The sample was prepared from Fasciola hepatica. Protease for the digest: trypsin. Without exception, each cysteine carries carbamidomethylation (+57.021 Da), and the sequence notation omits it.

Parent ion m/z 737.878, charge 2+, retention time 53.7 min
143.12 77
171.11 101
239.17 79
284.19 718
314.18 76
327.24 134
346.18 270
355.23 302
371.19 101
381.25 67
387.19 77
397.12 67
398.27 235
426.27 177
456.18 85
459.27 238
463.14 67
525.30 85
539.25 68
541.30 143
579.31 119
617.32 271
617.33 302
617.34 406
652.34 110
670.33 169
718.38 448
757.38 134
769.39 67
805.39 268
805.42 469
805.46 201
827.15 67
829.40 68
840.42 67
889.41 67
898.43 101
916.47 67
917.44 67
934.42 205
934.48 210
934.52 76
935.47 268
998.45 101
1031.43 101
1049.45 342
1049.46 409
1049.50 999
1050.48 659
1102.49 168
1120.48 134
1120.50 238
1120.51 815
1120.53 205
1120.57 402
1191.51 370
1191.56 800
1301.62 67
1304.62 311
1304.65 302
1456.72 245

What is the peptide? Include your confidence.
GILAADESTGTIGNR
Certainty: 99%
Could also be: none found

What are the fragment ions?
a2 (143.12), b2 (171.11), b3 (284.19), a4 (327.24), y3 (346.18), b4 (355.23), int LAAD (371.19), a5 (398.27), b5 (426.27), y4 (459.27), b6 (541.30), y6 (617.34), b7-18 (652.34), b7 (670.33), y7 (718.38), b8 (757.38), y8 (805.42), b9-18 (840.42), y9-17 (917.44), y10 (1049.50), y11 (1120.53), y12 (1191.56), y13 (1304.65)

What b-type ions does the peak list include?
b2, b3, b4, b5, b6, b7 and b8.